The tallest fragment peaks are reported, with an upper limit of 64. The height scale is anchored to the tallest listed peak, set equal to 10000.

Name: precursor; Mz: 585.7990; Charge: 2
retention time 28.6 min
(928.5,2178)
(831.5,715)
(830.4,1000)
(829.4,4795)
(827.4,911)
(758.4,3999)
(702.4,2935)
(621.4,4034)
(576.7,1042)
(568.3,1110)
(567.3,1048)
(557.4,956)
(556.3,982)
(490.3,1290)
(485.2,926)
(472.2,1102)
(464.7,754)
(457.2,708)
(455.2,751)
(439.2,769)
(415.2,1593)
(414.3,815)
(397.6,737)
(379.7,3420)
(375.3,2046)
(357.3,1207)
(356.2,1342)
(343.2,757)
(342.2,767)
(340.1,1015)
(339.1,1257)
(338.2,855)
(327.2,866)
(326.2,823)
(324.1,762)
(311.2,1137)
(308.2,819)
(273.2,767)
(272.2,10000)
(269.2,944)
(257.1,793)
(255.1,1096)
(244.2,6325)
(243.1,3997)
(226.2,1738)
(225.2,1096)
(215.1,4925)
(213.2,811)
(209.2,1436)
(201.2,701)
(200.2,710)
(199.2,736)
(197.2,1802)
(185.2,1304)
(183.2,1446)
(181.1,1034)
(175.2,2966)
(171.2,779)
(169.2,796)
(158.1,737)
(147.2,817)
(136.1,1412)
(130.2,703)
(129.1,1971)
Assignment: ELVAHMDTVR, probability 99%
Elemental formula: C49H83N15O16S
Theoretical neutral mass: 1169.5863 Da
Error: -2.4 ppm
Species: Homo sapiens
Precursor neutral mass: 1169.583 Da
Peak labels:
(928.5,2178) "y8"
(831.5,715) "none"
(830.4,1000) "y7 13C"
(829.4,4795) "y7"
(827.4,911) "none"
(758.4,3999) "y6"
(702.4,2935) "none"
(621.4,4034) "y5"
(576.7,1042) "parent-H2O 2+"
(568.3,1110) "none"
(567.3,1048) "none"
(557.4,956) "none"
(556.3,982) "none"
(490.3,1290) "y4"
(485.2,926) "none"
(472.2,1102) "y4-H2O"
(464.7,754) "y8 2+"
(457.2,708) "none"
(455.2,751) "none"
(439.2,769) "none"
(415.2,1593) "y7 2+"
(414.3,815) "none"
(397.6,737) "none"
(379.7,3420) "y6 2+"
(375.3,2046) "y3"
(357.3,1207) "none"
(356.2,1342) "none"
(343.2,757) "none"
(342.2,767) "b3"
(340.1,1015) "none"
(339.1,1257) "none"
(338.2,855) "none"
(327.2,866) "none"
(326.2,823) "none"
(324.1,762) "b3-H2O"
(311.2,1137) "y5 2+"
(308.2,819) "none"
(273.2,767) "none"
(272.2,10000) "none"
(269.2,944) "none"
(257.1,793) "y2-NH3"
(255.1,1096) "none"
(244.2,6325) "none"
(243.1,3997) "b2"
(226.2,1738) "none"
(225.2,1096) "b2-H2O"
(215.1,4925) "a2"
(213.2,811) "none"
(209.2,1436) "none"
(201.2,701) "none"
(200.2,710) "none"
(199.2,736) "none"
(197.2,1802) "none"
(185.2,1304) "none"
(183.2,1446) "none"
(181.1,1034) "none"
(175.2,2966) "y1"
(171.2,779) "none"
(169.2,796) "none"
(158.1,737) "y1-NH3"
(147.2,817) "none"
(136.1,1412) "none"
(130.2,703) "none"
(129.1,1971) "none"

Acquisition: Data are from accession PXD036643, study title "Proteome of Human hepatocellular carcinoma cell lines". This one is from Homo sapiens. Proteomic profiling of nine commonly used hepatocellular carcinoma cell lines, with each cell line's digest fractionated by high-pH reversed-phase chromatography into six fractions and analysed by data-dependent LC-MS/MS. The aim is a proteome overview of the cell lines and a spectral library for DIA quantification. The runs here are the six fractions of one replicate of the HCCLM3 cell line. The peptides result from digestion with trypsin. Fragmentation by HCD; spectra measured on Q Exactive HF. Low-resolution MS/MS; allow 0.5 m/z on fragment masses.